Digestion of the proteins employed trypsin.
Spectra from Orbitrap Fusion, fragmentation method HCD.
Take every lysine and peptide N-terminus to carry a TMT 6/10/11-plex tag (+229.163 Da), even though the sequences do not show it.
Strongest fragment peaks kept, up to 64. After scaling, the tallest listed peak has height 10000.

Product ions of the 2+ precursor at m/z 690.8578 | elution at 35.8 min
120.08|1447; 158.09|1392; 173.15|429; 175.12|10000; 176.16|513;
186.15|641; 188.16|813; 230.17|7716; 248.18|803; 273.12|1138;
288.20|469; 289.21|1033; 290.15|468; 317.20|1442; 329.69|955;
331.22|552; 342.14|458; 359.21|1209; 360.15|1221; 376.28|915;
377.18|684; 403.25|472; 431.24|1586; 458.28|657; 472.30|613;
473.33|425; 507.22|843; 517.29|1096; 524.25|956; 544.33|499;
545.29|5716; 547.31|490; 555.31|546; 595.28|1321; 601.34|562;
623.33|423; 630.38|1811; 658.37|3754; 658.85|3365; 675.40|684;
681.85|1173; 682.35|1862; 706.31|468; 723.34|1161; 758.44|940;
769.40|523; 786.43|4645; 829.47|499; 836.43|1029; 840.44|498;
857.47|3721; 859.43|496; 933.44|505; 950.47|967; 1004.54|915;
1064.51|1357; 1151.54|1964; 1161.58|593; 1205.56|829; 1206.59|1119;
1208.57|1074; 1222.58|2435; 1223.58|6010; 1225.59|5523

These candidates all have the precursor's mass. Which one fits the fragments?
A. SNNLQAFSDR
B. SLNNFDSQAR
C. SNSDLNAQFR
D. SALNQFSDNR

A. b and y ions matched to peaks: 17 for A, 7 for B, 6 for C and 4 for D.

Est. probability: 0.99
Peak assignments:
- F immonium, 120.08
- y1-NH3, 158.09
- y1, 175.12
- tag ion, 230.17
- y2-NH3, 273.12
- a1, 289.21
- y2, 290.15
- b1, 317.20
- y3-NH3, 360.15
- y3, 377.18
- a2, 403.25
- b2, 431.24
- y4-NH3, 507.22
- a3, 517.29
- y4, 524.25
- b3, 545.29
- y5, 595.28
- a4, 630.38
- b4, 658.37
- precursor-H2O^2, 681.85
- precursor-NH3^2, 682.35
- y6-NH3, 706.31
- y6, 723.34
- a5, 758.44
- b5-NH3, 769.40
- b5, 786.43
- a6, 829.47
- y7, 836.43
- b6-NH3, 840.44
- b6, 857.47
- y8-NH3, 933.44
- y8, 950.47
- b7, 1004.54
- y9, 1064.51
- b9, 1206.59